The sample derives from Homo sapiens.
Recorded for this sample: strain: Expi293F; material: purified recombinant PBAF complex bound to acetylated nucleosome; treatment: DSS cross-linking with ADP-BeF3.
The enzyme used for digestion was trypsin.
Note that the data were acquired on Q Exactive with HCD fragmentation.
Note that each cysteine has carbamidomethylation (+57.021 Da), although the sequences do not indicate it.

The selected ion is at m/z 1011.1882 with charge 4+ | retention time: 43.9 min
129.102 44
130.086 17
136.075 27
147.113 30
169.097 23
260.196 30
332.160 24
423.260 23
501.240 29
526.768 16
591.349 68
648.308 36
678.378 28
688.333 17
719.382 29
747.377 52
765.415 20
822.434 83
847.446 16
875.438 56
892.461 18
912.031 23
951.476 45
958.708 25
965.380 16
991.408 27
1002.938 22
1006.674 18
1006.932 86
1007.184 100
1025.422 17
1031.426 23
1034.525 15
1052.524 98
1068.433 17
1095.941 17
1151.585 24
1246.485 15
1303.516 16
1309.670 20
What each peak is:
y1+ 147.11
y2+ 260.20
y3+ 423.26
y5+ 591.35
y6+ 678.38
y7+ 765.42
y8+ 822.43
y9+ 951.48
y10+ 1052.52
y10++ 526.77
y11+ 1151.59
y13+ 1309.67
b4+ 501.24
b5+ 648.31
b6+ 747.38
b7+ 875.44
b12++ 688.33
b19++ 1095.94
y1-H2O+ 129.10
y1-NH3+ 130.09
y10-H2O+ 1034.53
a6+ 719.38
a7+ 847.45
prec-H2O++++ 1006.67
prec-NH3++++ 1006.93
int PA 169.10
int PAY 332.16
Imm-Y 136.08
prec-NH3++++ isotope 1007.18
Peptide: TRNEFVQKGEADDEDDDED(-h2o)GQDNQGTVTEGSSPAYLK [very low, 5%] / TRNEFVQKGEADDEDDD(-h2o)EDGQDNQGTVTEGSSPAYLK [very low, 5%] / TRNEFVQKGEADD(-h2o)EDDDEDGQDNQGTVTEGSSPAYLK [very low, 5%] / TRNEFVQKGEADDED(-h2o)DDEDGQDNQGTVTEGSSPAYLK [very low, 5%]
Neutral mass: 4040.724 Da